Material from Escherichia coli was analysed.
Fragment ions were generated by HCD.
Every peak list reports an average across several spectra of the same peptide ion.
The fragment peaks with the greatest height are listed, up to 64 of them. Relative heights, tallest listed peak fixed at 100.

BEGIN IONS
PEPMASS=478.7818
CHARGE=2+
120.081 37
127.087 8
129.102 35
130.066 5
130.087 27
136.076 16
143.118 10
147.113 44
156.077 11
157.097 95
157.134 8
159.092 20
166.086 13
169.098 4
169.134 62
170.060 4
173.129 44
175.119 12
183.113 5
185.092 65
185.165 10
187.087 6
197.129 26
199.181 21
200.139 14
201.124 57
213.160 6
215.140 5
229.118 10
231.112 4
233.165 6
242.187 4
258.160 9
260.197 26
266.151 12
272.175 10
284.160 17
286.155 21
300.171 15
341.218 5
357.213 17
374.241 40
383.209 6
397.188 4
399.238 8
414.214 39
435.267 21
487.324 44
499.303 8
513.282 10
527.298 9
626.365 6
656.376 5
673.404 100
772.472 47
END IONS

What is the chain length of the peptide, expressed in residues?
Number of residues: 8.

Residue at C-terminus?
K (lysine).

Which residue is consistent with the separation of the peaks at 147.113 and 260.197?
Between the peaks lies a gap of 113.084, matching leucine or isoleucine (L/I), for which the residue mass is 113.084.

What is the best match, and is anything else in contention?
SPVWLNIK (prob. 99%)

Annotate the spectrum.
147.11: y1; 260.20: y2; 374.24: y3; 487.32: y4; 673.40: y5; 772.47: y6; 435.27: y7^2; 185.09: b2; 284.16: b3; 129.10: y1-H2O; 130.09: y1-NH3; 242.19: y2-H2O; 357.21: y3-NH3; 656.38: y5-NH3; 266.15: b3-H2O; 157.10: a2; 169.13: internal-PV-CO; 197.13: internal-PV; 258.16: internal-VW-CO; 272.18: internal-WL-CO; 286.16: internal-VW; 300.17: internal-WL; 341.22: internal-LNI; 383.21: internal-PVW; 399.24: internal-VWL; 414.21: internal-WLN; 513.28: internal-VWLN; 527.30: internal-WLNI; 159.09: W immonium

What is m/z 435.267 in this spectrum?
m/z 435.267, ion y7^2, the last 7 residues (PVWLNIK), charge 2+.

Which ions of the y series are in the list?
y1, y2, y3, y4, y5, y6 and y7.

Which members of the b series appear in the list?
b2 and b3.

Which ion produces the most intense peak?
At m/z 673.404 the ion is y5, which denotes the last 5 residues (WLNIK), charge 1+.